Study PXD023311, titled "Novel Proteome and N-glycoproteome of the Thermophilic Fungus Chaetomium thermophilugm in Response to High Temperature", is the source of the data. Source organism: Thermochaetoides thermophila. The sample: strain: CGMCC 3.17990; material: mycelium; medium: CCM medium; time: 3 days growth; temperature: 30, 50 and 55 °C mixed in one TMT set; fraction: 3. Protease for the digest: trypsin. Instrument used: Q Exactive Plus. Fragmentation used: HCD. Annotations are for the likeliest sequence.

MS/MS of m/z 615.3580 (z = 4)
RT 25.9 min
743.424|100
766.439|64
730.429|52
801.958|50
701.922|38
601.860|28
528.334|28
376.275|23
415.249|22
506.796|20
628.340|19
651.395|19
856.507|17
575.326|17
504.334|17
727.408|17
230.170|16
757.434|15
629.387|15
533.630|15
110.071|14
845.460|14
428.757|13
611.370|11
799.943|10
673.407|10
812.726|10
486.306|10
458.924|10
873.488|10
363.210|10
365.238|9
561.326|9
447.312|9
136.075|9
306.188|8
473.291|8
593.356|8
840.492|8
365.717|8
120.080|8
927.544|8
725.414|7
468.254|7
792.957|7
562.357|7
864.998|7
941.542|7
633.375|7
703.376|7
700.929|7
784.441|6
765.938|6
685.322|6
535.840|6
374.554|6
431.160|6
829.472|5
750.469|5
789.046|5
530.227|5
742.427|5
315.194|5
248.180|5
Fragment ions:
| m/z | ion |
|---|---|
| 230.170 | whole tag |
| 365.717 | y4²⁺ |
| 376.275 | y1 |
| 415.249 | b2 |
| 473.291 | K(tmt)D internal |
| 504.334 | y2 |
| 528.334 | b3 |
| 601.860 | y6²⁺ |
| 611.370 | b4-H2O |
| 629.387 | b4 |
| 633.375 | y3 |
| 651.395 | y7²⁺ |
| 673.407 | TVK(tmt)D internal |
| 701.922 | y8²⁺ |
| 725.414 | b5-H2O |
| 730.429 | y4 |
| 743.424 | b5 |
| 757.434 | y9-H2O²⁺ |
| 766.439 | y9²⁺ |
| 792.957 | y10-H2O²⁺ |
| 801.958 | y10²⁺ |
| 845.460 | y5 |
| 856.507 | b6 |
| 864.998 | b12²⁺ |
| 927.544 | b7 |
Potential peptides:
1. (tmt)-NALTNLAETVK(tmt)DPEQK(tmt) [0.99]
Mods: a TMT 6/10/11-plex tag on the N-terminus, a TMT 6/10/11-plex tag on K11 and a TMT 6/10/11-plex tag on K16; Calculated mass: 2457.4047 Da; Mass error: -0.7 ppm; Share of listed intensity explained: 63%; Bond coverage: 14 of 15; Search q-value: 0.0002; Source protein: UTP--glucose-1-phosphate uridylyltransferase (CTHT_0053750, G0SBJ0); Protein positions: 131-146; Species: Chaetomium thermophilum; Precursor neutral mass: 2457.403 Da; Order not shown by the fragments: N1-A2